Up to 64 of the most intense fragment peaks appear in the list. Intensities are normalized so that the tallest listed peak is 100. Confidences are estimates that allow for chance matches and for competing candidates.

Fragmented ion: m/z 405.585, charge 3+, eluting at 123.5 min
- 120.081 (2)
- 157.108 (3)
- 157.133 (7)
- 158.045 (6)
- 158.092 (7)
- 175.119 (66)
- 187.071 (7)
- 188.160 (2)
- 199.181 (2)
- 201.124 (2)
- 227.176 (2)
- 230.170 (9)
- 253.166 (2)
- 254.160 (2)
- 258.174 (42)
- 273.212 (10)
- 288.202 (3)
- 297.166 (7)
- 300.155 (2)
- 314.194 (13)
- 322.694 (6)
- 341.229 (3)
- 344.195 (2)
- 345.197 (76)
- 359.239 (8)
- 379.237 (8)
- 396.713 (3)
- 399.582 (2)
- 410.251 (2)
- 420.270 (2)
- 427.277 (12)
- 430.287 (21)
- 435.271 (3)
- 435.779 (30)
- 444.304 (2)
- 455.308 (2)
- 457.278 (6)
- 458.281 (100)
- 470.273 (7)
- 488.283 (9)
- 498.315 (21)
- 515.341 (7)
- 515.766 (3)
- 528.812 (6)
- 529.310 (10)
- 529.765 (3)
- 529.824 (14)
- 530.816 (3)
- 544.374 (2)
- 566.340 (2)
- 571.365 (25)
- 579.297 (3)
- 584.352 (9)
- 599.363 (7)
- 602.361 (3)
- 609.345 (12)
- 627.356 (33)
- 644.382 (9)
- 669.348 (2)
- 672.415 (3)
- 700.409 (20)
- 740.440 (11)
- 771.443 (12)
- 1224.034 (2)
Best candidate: [TMT6plex]-DLIEAIRR
P(correct): 99%
Modifications: a TMT 6/10/11-plex tag on the N-terminus
Monoisotopic mass: 1213.7346 Da
Protein match: Migration and invasion enhancer 1 (MIEN1, Q9BRT3)
Observed mass: 1213.733 Da
Labelled peaks:
- 120.081 (2) unknown
- 157.108 (3) y1-H2O
- 157.133 (7) unknown
- 158.045 (6) unknown
- 158.092 (7) y1-NH3
- 175.119 (66) y1
- 187.071 (7) unknown
- 188.160 (2) unknown
- 199.181 (2) internal LI-CO
- 201.124 (2) unknown
- 227.176 (2) internal LI
- 230.170 (9) cleaved tag
- 253.166 (2) unknown
- 254.160 (2) unknown
- 258.174 (42) y4²⁺
- 273.212 (10) unknown
- 288.202 (3) unknown
- 297.166 (7) unknown
- 300.155 (2) unknown
- 314.194 (13) y2-NH3
- 322.694 (6) y5²⁺
- 341.229 (3) internal AIR
- 344.195 (2) unknown
- 345.197 (76) b1
- 359.239 (8) unknown
- 379.237 (8) y6²⁺
- 396.713 (3) unknown
- 399.582 (2) p-H2O³⁺
- 410.251 (2) unknown
- 420.270 (2) unknown
- 427.277 (12) y3-NH3
- 430.287 (21) a2
- 435.271 (3) unknown
- 435.779 (30) y7²⁺
- 444.304 (2) y3
- 455.308 (2) unknown
- 457.278 (6) unknown
- 458.281 (100) b2
- 470.273 (7) internal EAIR
- 488.283 (9) unknown
- 498.315 (21) y4-NH3
- 515.341 (7) y4
- 515.766 (3) unknown
- 528.812 (6) unknown
- 529.310 (10) unknown
- 529.765 (3) unknown
- 529.824 (14) unknown
- 530.816 (3) unknown
- 544.374 (2) unknown
- 566.340 (2) unknown
- 571.365 (25) b3
- 579.297 (3) unknown
- 584.352 (9) unknown
- 599.363 (7) unknown
- 602.361 (3) unknown
- 609.345 (12) unknown
- 627.356 (33) y5-NH3
- 644.382 (9) y5
- 669.348 (2) unknown
- 672.415 (3) a4
- 700.409 (20) b4
- 740.440 (11) y6-NH3
- 771.443 (12) b5
- 1224.034 (2) unknown

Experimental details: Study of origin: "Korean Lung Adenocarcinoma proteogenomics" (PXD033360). Organism of origin: Homo sapiens. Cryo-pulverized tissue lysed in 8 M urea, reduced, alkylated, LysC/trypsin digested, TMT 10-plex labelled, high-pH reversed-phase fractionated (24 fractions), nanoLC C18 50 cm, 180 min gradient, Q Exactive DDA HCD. Conditions of this sample: material: lung tissue; clinical group: never-smoker lung adenocarcinoma without EGFR or ALK alteration; extract: tryptic peptides, high-pH reversed-phase fraction, global proteome; fraction: 8. For digestion, trypsin was used. Spectra from Q Exactive, fragmentation method HCD.